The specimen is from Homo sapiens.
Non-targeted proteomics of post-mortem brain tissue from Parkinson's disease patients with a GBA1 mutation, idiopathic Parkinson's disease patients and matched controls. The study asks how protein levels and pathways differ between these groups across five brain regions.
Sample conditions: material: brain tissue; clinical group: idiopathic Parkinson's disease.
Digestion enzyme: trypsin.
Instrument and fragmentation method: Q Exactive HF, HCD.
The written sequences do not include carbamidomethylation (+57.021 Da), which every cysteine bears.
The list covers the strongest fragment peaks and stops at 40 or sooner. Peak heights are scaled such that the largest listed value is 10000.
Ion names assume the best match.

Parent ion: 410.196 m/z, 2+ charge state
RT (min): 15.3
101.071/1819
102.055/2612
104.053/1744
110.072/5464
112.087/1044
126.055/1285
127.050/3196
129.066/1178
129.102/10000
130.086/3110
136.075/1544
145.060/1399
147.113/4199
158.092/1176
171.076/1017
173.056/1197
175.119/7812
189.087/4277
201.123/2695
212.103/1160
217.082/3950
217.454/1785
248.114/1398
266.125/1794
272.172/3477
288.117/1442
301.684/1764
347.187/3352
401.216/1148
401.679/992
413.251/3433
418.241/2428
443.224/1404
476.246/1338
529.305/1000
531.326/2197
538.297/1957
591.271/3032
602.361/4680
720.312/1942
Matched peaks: 175.119 is y1, 476.246 is y4, 591.271 is y5, 720.312 is y6, 158.092 is y1-17, 201.123 is a2, 401.679 is precursor-17(2+), 102.055 is imm E, 112.087 is imm R-17
Matches:
1. VEDATER, probability 98%
Formula: C32H54N10O15 | Explained intensity: 22% | From protein: Myotubularin-related protein 5 (SBF1, O95248) | Taxon: Homo sapiens | Order not shown by the fragments: A4-E6